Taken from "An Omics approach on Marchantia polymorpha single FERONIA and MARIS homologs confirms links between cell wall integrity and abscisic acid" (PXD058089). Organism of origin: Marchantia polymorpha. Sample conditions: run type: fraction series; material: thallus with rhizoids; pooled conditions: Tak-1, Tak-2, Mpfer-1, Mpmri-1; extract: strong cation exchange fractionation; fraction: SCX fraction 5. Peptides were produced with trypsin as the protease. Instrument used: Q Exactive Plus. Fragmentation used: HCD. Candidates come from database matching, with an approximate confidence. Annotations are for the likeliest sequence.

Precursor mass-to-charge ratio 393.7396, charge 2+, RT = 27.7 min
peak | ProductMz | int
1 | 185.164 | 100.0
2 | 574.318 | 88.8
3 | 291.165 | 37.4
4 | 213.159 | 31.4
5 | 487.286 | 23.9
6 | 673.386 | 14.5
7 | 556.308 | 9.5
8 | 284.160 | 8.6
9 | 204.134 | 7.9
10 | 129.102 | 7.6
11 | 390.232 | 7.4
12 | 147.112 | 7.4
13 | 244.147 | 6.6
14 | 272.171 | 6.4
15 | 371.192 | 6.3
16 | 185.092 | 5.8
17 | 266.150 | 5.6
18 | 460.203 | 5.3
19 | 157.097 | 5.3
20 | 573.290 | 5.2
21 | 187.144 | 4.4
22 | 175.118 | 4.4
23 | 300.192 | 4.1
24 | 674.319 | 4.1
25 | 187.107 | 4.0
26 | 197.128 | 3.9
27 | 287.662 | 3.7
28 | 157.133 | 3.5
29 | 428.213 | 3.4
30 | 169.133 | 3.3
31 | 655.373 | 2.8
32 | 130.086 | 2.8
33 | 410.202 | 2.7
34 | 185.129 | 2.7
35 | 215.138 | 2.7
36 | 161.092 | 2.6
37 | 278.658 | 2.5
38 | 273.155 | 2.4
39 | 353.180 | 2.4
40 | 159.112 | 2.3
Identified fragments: a(2) at 185.164, y(6) at 574.318, y(3) at 291.165, b(2) at 213.159, y(5) at 487.286, y(7) at 673.386, y(6)-H2O at 556.308, int(VSP) at 284.160, y(2) at 204.134, y(1)-H2O at 129.102, y(4) at 390.232, y(1) at 147.112, y(5)++ at 244.147, int(SPVS) at 371.192, int(SP) at 185.092, int(VSP-H2O) at 266.150, int(SP-CO) at 157.097, b(3) at 300.192, y(2)-NH3 at 187.107, int(PV) at 197.128, y(6)++ at 287.662, int(PV-CO) at 169.133, y(7)-H2O at 655.373, y(1)-NH3 at 130.086, y(6)-H2O++ at 278.658, y(3)-H2O at 273.155
First choice: LVSPVSGK
Match confidence: 99%
Competing matches: none
Formula: C35H63N9O11; Error: -0.1 ppm; Neutral mass: 785.465 Da; Order taken from the database: none